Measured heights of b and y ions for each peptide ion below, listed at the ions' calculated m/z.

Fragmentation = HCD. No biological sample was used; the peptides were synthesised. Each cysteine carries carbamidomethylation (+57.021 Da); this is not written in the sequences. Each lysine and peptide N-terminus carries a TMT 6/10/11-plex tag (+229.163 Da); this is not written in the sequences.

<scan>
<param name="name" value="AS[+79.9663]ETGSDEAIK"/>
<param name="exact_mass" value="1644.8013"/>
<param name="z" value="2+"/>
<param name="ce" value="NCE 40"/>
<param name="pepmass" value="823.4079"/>
<mz_values>301.207 376.276 446.253 468.206 489.360 560.397 689.440 804.466 891.498 948.520 1049.568 1178.610</mz_values>
<intensity_values>42 100 3 3 31 26 27 5 4 10 9 3</intensity_values>
<annotation>"b1" "y1" "y6++" "b2" "y2" "y3" "y4" "y5" "y6" "y7" "y8" "y9"</annotation>
</scan>

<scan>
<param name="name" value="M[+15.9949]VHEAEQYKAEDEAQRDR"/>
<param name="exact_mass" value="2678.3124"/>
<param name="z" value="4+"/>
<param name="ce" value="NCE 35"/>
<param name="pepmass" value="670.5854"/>
<mz_values>175.119 290.146 307.170 323.175 371.691 377.206 387.696 407.210 445.210 471.731 476.274 509.731 535.761 537.276 545.250 579.962 613.333 617.292 622.976 645.343 646.655 689.670 723.879 735.356 742.376 768.379 774.385 797.399 805.410 835.741 889.412 895.961 933.961 942.455 953.474 969.479 1034.001 1152.064</mz_values>
<intensity_values>85 9 15 37 20 11 100 11 28 4 11 2 4 4 2 7 7 4 2 4 17 7 7 17 4 13 13 9 7 13 4 4 9 4 9 15 13 7</intensity_values>
<annotation>"y1" "y2" "b3++" "y5++" "b4++" "b1" "y6++" "b5++" "y7++" "b6++" "b2" "y8++" "b7++" "y11+++" "y9++" "y12+++" "b3" "b8++" "y13+++" "y5" "y14+++" "y15+++" "y10++" "y16+++" "b4" "y17+++" "y6" "b16+++" "y11++" "b17+++" "y7" "b11++" "y13++" "b6" "b12++" "y14++" "y15++" "y17++"</annotation>
</scan>

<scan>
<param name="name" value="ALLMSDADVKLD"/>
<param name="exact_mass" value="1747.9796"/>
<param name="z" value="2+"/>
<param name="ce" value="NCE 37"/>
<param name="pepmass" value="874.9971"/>
<mz_values>301.207 414.291 527.375 604.387 658.416 703.455 745.448 751.936 808.478 818.482 860.475 889.519 931.512 1004.546 1046.539 1091.578 1145.607 1222.619 1335.703 1448.787</mz_values>
<intensity_values>90 100 81 36 36 61 10 61 27 11 40 30 8 9 43 19 12 18 10 5</intensity_values>
<annotation>"b1" "b2" "b3" "y3" "b4" "y4" "b5" "b10++" "b11++" "y5" "b6" "y6" "b7" "y7" "b8" "y8" "b9" "y9" "y10" "y11"</annotation>
</scan>

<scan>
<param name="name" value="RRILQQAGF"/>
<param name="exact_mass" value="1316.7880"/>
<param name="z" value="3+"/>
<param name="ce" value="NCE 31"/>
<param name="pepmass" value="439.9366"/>
<mz_values>166.086 223.108 271.690 294.145 328.232 384.774 386.271 448.803 512.833 548.351 576.862 896.599</mz_values>
<intensity_values>62 28 3 1 1 4 1 36 100 37 83 1</intensity_values>
<annotation>"y1" "y2" "b2++" "y3" "b3++" "b4++" "b1" "b5++" "b6++" "b7++" "b8++" "b5"</annotation>
</scan>

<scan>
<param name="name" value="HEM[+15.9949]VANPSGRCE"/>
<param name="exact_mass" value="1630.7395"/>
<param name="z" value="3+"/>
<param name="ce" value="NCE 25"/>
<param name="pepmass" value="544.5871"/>
<mz_values>248.639 322.157 353.153 367.229 371.691 407.210 410.174 445.693 464.231 496.272 512.758 521.214 556.274 608.246 643.307 705.298 742.376 813.413 819.341 890.378 927.456 989.447</mz_values>
<intensity_values>3 58 57 4 90 68 12 1 80 5 2 8 1 11 10 100 8 14 57 14 21 2</intensity_values>
<annotation>"b2++" "b3++" "y6++" "b1" "b4++" "b5++" "y7++" "y8++" "b6++" "b2" "b7++" "y4" "b8++" "y5" "b3" "y6" "b4" "b5" "y7" "y8" "b6" "y9"</annotation>
</scan>

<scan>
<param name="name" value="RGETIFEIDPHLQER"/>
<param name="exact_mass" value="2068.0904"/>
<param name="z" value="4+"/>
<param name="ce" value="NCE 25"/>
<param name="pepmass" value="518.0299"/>
<mz_values>341.685 390.212 432.220 467.271 508.938 531.793 545.304 588.335 645.848 682.363</mz_values>
<intensity_values>10 97 2 1 1 6 9 2 100 2</intensity_values>
<annotation>"y5++" "y6++" "y3" "b6++" "b11+++" "b7++" "y4" "b8++" "b9++" "y5"</annotation>
</scan>

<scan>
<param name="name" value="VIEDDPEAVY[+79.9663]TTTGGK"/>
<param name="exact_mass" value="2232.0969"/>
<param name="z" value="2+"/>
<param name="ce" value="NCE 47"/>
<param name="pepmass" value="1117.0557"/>
<mz_values>329.239 376.276 433.297 442.323 490.319 571.365 591.366 686.392 692.414 793.462 801.419 898.472 1027.515 1098.552</mz_values>
<intensity_values>100 15 12 27 20 13 11 23 7 5 36 1 4 2</intensity_values>
<annotation>"b1" "y1" "y2" "b2" "y3" "b3" "y4" "b4" "y5" "y6" "b5" "b6" "b7" "b8"</annotation>
</scan>

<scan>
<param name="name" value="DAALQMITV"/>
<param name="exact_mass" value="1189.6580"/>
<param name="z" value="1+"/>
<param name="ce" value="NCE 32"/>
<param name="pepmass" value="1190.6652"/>
<mz_values>219.134 345.197 416.234 487.271 600.355 728.414 859.455 972.539 1073.586</mz_values>
<intensity_values>1 18 25 64 61 100 80 37 10</intensity_values>
<annotation>"y2" "b1" "b2" "b3" "b4" "b5" "b6" "b7" "b8"</annotation>
</scan>

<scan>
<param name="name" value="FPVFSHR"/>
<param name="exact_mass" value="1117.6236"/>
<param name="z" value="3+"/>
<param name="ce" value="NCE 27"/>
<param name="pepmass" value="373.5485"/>
<mz_values>156.593 175.119 200.109 273.643 312.178 377.239 399.210 474.291 546.278 573.360 645.347 720.428</mz_values>
<intensity_values>3 14 3 8 11 100 35 5 45 27 2 1</intensity_values>
<annotation>"y2++" "y1" "y3++" "y4++" "y2" "b1" "y3" "b2" "y4" "b3" "y5" "b4"</annotation>
</scan>

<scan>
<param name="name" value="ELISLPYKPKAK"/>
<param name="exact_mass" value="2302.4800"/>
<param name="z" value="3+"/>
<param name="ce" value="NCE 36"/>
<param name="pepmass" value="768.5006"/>
<mz_values>359.213 376.276 447.313 451.315 472.297 585.381 629.944 672.413 701.939 760.002 785.497 816.544 860.060 901.624 916.602 929.094 973.144 1045.613 1518.997</mz_values>
<intensity_values>63 85 26 26 70 54 17 66 54 91 52 17 38 100 27 10 23 16 18</intensity_values>
<annotation>"b1" "y1" "y2" "y4++" "b2" "b3" "y5++" "b4" "b8++" "y7++" "b5" "y8++" "y9++" "y4" "y10++" "b10++" "y11++" "b7" "y7"</annotation>
</scan>

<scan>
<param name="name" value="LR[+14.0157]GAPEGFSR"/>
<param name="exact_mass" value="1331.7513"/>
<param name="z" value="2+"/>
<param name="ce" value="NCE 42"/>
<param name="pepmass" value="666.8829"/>
<mz_values>175.119 262.151 343.254 434.266 462.777 466.241 513.371 536.311 570.393 579.827 641.430 692.336 763.373 820.395 867.525 924.546 1071.615</mz_values>
<intensity_values>100 12 38 19 27 73 7 7 3 9 5 19 7 34 20 18 4</intensity_values>
<annotation>"y1" "y2" "b1" "b6++" "b7++" "y4" "b2" "b8++" "b3" "b9++" "b4" "y6" "y7" "y8" "b6" "b7" "b8"</annotation>
</scan>

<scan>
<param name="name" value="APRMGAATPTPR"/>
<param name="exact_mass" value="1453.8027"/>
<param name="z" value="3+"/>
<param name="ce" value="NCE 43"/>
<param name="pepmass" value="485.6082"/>
<mz_values>175.119 235.640 272.172 277.684 301.207 371.715 373.219 398.260 407.234 442.752 470.272 493.276 541.803 571.320 577.809 592.326 642.357 713.394 770.416 884.497 901.456 985.545</mz_values>
<intensity_values>99 14 57 41 100 4 13 4 17 46 78 87 7 22 14 13 30 12 26 6 20 9</intensity_values>
<annotation>"y1" "y4++" "y2" "b3++" "b1" "b5++" "y3" "b2" "b6++" "b7++" "y4" "b8++" "b9++" "y5" "y11++" "b10++" "y6" "y7" "y8" "b7" "y9" "b8"</annotation>
</scan>

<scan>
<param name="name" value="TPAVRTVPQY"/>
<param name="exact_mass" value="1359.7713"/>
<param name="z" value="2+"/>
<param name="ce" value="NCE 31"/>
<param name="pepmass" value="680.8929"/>
<mz_values>182.081 310.140 331.218 377.742 407.193 428.271 477.800 499.308 526.327 590.356 598.376 763.410 855.525 862.478 933.515 954.593 1030.568</mz_values>
<intensity_values>2 2 37 4 24 5 10 4 3 18 4 2 2 2 2 9 100</intensity_values>
<annotation>"y1" "y2" "b1" "b5++" "y3" "b2" "b7++" "b3" "b8++" "b9++" "b4" "y6" "b6" "y7" "y8" "b7" "y9"</annotation>
</scan>